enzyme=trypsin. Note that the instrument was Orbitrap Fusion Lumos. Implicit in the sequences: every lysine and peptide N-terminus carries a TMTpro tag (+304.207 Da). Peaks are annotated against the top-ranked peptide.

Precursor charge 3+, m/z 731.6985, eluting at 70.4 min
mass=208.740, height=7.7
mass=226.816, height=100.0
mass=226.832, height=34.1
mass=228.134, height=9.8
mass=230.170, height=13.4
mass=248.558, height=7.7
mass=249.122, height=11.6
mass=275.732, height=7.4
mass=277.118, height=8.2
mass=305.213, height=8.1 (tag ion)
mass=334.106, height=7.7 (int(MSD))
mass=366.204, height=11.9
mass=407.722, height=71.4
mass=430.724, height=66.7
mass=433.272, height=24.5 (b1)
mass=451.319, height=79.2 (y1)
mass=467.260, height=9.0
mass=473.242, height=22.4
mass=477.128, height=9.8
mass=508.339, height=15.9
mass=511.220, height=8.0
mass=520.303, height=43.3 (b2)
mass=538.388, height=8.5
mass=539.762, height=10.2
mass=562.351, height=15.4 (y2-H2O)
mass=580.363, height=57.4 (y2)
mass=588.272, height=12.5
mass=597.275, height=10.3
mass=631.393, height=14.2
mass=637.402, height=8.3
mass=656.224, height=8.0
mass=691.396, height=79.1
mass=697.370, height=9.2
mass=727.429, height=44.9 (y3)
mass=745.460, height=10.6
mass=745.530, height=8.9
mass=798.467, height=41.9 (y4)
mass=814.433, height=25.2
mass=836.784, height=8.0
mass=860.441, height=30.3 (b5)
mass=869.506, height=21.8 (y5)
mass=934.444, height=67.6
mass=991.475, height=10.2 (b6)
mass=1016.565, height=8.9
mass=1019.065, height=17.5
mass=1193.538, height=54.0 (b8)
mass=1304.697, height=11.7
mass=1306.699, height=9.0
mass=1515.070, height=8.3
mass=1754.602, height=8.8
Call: QSPNT[Formyl]MSDMAAFEK
How sure: 85%
Other possibilities: anything else (prob. 15%)
PTMs: formylation on T5; Calculated monoisotopic mass: 2192.0739 Da; Share of listed intensity explained: 37%; Bond coverage: 10 of 13; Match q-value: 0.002; Measured neutral mass: 2192.074 Da; Order not shown by the fragments: P3-T5, S7-D8